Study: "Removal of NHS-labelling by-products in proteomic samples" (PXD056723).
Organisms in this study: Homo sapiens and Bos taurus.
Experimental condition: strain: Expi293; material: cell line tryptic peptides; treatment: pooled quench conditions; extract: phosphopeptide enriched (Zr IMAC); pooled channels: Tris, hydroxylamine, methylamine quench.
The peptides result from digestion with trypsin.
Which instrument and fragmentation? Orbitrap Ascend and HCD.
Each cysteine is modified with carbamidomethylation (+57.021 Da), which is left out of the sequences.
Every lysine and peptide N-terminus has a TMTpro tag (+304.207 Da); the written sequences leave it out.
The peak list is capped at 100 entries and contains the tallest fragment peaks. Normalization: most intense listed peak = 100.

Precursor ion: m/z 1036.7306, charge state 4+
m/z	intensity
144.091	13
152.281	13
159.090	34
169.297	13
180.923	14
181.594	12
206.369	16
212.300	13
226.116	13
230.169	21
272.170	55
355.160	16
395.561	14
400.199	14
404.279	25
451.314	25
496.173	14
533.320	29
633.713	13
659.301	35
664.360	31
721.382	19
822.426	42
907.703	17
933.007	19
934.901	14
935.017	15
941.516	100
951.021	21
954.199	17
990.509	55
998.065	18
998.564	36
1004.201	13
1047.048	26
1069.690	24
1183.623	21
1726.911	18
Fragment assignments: 159.090 is Imm-W, 226.116 is int PQ, 272.170 is y2, 355.160 is int PQE, 404.279 is b1, 533.320 is b2, 664.360 is b3, 721.382 is b4, 822.426 is b5, 941.516 is y14-H3PO4++, 990.509 is y14++, 998.065 is y15-H3PO4++, 998.564 is y15-H3PO4++ M+1, 1047.048 is y15++
Suggested sequence: VEMGTSS(+79.97)QNDVDMSWIPQETLNQINKAS(+79.97)PR
Confidence: uncertain, 40%
Other candidates: VEMGTS(+79.97)SQNDVDMSWIPQETLNQINKAS(+79.97)PR, outside chance, 30%; VEMGTSSQNDVDMS(+79.97)WIPQETLNQINKAS(+79.97)PR, outside chance, 15%
Precursor neutral mass: 4142.893 Da